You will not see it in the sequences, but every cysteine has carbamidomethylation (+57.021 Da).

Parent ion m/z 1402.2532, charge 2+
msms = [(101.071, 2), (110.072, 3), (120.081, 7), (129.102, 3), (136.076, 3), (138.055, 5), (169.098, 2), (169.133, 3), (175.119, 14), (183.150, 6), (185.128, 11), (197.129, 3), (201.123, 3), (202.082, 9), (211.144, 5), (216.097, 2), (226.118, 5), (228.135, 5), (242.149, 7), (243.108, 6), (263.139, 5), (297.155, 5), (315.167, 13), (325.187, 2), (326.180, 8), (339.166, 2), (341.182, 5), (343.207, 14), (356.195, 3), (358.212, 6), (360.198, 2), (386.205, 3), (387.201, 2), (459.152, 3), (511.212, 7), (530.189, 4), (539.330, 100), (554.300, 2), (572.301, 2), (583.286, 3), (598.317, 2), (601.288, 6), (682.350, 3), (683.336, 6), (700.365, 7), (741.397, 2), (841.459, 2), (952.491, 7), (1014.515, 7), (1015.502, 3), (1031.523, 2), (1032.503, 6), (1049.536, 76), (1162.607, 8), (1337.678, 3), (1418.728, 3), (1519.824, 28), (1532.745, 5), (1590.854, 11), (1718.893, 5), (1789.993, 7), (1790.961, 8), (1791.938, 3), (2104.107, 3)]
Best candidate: NSLQSAVSNIAQAPLFIPPNSDPVPAR (99%)
Modifications: none
Chemical formula: C124H199N35O39
Calculated mass: 2802.4664 Da
Mass error: +9.1 ppm
Share of listed intensity explained: 83%
Protein: Calcium-activated chloride channel regulator 2 (CLCA2, Q9UQC9)
Location: 872-898
Protein's organism: Homo sapiens
Order not fixed by the main ion series: N1-S2, Q4-A6, S8-I10, P14-F16, P19-N20, S21-D22, P23-V24, P25-A26
Annotation:
* 539.33 = y5
* 1049.54 = y10
* 1519.82 = y14
* 343.21 = y3
* 175.12 = y1
* 315.17 = b3
* 1590.85 = y15
* 185.13 = int IA
* 202.08 = b2
* 326.18 = y3-NH3
* 1162.61 = y11
* 700.37 = b7
* 120.08 = imm(F)
* 1789.99 = y17
* 1014.52 = b10
* 511.21 = int PPNSD
* 242.15 = int LQ
* 952.49 = y9
* 601.29 = b6
* 183.15 = int PL-CO
* 358.21 = int PLF
* 1032.50 = y10-NH3
* 683.34 = b7-NH3
* 297.16 = b3-H2O
* 211.14 = int PL
* 1718.89 = y16
* 228.14 = int NI
* 201.12 = int SL
* 169.13 = int PV-CO
* 2104.11 = y20
* 197.13 = int PV
* 682.35 = b7-H2O
* 583.29 = b6-H2O
* 386.21 = int QSAV
* 741.40 = y7
* 169.10 = int AP
* 1031.52 = y10-H2O
* 216.10 = int QS
* 101.07 = imm(Q)

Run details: Sample: Homo sapiens. Sample details: material: breast tumour tissue (FFPE) spiked with super-SILAC mix. Protease: trypsin. Acquired with HCD fragmentation.